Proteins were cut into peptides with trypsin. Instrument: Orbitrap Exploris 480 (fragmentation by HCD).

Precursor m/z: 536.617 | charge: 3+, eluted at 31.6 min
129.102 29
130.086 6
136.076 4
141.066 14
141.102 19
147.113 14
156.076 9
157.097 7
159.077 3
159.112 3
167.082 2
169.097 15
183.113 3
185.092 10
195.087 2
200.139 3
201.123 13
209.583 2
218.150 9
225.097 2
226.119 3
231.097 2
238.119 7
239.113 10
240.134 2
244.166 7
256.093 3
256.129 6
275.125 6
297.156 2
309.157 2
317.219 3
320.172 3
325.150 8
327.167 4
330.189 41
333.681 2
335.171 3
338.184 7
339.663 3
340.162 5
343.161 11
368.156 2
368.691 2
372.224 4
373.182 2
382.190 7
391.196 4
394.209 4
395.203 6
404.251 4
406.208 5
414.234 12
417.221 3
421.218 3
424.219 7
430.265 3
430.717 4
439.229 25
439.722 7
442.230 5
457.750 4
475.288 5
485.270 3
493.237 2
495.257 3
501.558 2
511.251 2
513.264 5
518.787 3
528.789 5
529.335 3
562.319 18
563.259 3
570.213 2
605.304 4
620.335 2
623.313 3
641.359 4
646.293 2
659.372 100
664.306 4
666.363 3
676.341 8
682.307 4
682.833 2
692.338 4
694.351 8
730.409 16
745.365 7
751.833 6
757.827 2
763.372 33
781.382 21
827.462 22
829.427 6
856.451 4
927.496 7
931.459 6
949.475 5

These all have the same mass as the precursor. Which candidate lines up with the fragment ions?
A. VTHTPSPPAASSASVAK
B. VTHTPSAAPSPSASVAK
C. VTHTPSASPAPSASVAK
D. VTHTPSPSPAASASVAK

C - VTHTPSASPAPSASVAK. Matched ions (b and y): 11 for A, 16 for B, 22 for C and 11 for D.

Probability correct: 0.99
Annotated peaks: y7 at 659.372, y7(2+) at 330.189, b8-H2O at 763.372, y1-H2O at 129.102, b4 at 439.229, y9 at 827.462, b8 at 781.382, PA-CO internal at 141.102, y6 at 562.319, y8 at 730.409, PA internal at 169.097, y1 at 147.113, SA-H2O internal at 141.066, b2 at 201.123, y9(2+) at 414.234, PSAS internal at 343.161, PS internal at 185.092, TH internal at 239.113, y2 at 218.150, b7-H2O at 676.341, b7 at 694.351, b9(2+) at 439.722, PS-CO internal at 157.097, b8-H2O(2+) at 382.190, PAPSA internal at 424.219, PSA-H2O internal at 238.119, b3 at 338.184, y1-NH3 at 130.086, b10-H2O at 931.459, PSA internal at 256.129, PSASV internal at 442.230, THT internal at 340.162, b10 at 949.475, PSASVA internal at 513.264, y5 at 475.288, y4 at 404.251, y10(2+) at 457.750, y7-H2O at 641.359, b6-H2O at 605.304, b8(2+) at 391.196, b9-H2O(2+) at 430.717, ASPA internal at 327.167, y2-H2O at 200.139, b6 at 623.313, SA internal at 159.077, y3 at 317.219, b4-H2O at 421.218, b2-H2O at 183.113, b3-H2O at 320.172, y3(2+) at 159.112, PS-H2O internal at 167.082, PSASPA internal at 511.251